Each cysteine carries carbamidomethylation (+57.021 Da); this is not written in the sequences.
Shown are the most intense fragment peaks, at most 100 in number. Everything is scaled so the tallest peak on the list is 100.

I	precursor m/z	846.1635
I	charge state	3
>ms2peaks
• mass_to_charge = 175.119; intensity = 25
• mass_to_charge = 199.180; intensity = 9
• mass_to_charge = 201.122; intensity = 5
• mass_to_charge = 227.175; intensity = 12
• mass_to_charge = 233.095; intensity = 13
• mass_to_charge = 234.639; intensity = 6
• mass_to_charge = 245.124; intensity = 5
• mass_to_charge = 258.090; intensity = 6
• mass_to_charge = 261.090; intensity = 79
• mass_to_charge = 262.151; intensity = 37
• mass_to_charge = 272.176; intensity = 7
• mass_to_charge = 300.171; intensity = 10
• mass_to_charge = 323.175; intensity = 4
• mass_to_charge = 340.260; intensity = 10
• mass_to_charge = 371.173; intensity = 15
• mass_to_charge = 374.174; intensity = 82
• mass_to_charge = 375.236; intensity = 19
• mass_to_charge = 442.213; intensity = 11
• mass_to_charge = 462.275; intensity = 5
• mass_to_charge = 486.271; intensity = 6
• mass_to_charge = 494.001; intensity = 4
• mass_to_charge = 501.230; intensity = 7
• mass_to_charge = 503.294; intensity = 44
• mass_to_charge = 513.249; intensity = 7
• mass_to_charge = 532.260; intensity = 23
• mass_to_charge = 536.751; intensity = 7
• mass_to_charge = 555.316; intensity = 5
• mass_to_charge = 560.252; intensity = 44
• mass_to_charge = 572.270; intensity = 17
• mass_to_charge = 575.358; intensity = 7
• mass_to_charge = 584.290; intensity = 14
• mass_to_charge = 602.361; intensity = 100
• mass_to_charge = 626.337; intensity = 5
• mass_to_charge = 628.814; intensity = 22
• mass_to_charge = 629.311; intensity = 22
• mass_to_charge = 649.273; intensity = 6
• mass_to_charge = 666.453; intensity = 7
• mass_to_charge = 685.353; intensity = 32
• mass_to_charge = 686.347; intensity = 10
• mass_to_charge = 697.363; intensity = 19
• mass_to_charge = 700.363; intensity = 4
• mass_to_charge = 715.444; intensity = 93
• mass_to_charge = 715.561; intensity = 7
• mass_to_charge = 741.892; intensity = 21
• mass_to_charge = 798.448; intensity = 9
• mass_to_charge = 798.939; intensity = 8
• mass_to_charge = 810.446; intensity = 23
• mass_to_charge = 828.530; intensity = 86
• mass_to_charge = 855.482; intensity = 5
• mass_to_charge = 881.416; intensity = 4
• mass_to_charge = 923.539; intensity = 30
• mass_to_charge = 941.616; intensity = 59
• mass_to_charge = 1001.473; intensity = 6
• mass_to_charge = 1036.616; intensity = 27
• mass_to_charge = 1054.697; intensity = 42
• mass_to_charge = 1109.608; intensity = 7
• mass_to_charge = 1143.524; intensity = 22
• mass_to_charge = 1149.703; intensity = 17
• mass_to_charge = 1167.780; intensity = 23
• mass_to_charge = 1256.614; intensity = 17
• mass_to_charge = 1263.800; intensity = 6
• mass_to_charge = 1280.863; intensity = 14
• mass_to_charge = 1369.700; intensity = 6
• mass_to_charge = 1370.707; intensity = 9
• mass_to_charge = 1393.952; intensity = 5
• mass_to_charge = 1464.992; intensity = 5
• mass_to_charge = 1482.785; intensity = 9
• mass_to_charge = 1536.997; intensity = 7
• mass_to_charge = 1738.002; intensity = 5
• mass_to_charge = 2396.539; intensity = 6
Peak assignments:
- y1, 175.119
- int. LL-CO, 199.180
- int. LS, 201.122
- int. LL, 227.175
- a2, 233.095
- y2-NH3, 245.124
- int. PC, 258.090
- b2, 261.090
- y2, 262.151
- int. LW-CO, 272.176
- int. LW, 300.171
- int. LLL, 340.260
- int. PCL, 371.173
- b3, 374.174
- y3, 375.236
- int. PCLA, 442.213
- y4-NH3, 486.271
- y4, 503.294
- int. PCLAA, 513.249
- a4, 532.260
- b4, 560.252
- int. PCLAAA, 584.290
- y5, 602.361
- y6, 715.444
- y7, 828.530
- y8, 941.616
- y9, 1054.697
- b10, 1143.524
- y10, 1167.780
- b11, 1256.614
- y11, 1280.863
- b12, 1369.700
- b12 M+1, 1370.707
- y12, 1393.952
- y13, 1464.992
- b13, 1482.785
Best candidate: MELWPCLAAALLLLLLLVQLSR (99%)
PTMs: only the fixed ones
Elemental formula: C119H202N28O28S2
Precursor error: +0.1 ppm
Backbone bonds with an ion: 16 of 21
Protein: 1-acyl-sn-glycerol-3-phosphate acyltransferase beta (AGPAT2, O15120)
Taxon: Homo sapiens
Order not shown by the fragments: M1-E2, P5-A9

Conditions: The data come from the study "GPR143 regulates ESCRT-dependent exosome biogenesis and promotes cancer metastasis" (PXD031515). Taxonomy: Homo sapiens. Tandem mass spectra were obtained on Q Exactive.